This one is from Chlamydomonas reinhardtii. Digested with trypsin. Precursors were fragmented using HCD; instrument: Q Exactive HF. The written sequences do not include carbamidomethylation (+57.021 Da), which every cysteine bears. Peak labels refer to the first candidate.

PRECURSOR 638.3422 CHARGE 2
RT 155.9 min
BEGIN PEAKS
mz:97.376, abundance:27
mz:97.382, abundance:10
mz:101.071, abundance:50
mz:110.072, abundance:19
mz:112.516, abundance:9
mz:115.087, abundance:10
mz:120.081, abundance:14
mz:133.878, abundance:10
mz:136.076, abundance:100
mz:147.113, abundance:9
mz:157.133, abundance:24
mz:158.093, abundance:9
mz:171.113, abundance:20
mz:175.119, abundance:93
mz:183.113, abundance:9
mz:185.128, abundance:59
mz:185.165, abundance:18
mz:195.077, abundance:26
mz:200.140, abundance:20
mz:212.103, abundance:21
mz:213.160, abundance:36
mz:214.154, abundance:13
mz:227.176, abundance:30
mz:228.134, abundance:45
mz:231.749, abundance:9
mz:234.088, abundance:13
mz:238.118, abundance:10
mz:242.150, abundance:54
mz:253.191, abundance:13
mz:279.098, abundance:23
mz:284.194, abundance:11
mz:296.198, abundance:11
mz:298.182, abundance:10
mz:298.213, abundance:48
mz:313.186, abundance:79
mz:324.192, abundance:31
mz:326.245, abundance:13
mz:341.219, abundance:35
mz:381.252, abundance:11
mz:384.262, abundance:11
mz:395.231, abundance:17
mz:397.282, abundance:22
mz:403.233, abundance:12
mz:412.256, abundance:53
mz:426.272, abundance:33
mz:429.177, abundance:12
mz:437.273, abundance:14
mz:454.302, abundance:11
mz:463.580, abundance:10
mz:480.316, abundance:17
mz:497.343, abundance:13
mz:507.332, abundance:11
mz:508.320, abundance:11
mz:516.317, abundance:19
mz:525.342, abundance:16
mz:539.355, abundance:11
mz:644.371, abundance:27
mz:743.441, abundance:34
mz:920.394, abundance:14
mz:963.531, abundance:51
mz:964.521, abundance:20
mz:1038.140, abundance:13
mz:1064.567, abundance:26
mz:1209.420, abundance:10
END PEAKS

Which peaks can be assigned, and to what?
y1 +R at 175.119, y3 +ID at 403.233, y4 +L at 516.317, y5 +Q at 644.371, y6 +V at 743.441, y8 +GY at 963.531, y9 +T at 1064.567, b2 +NP at 212.103, y1-NH3 at 158.093, b2-NH3 at 195.077, internal-VQL at 341.219, internal-VQLI at 454.302, imm(Q) at 101.071, imm(Y) at 136.076

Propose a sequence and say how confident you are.
* NPTGYVQLIDR - 99%

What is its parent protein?
FAS1 domain-containing protein (CHLRE_09g394200v5, A0A2K3DDA0), residues 837 to 847 (not unique: other genes encoding it, 1).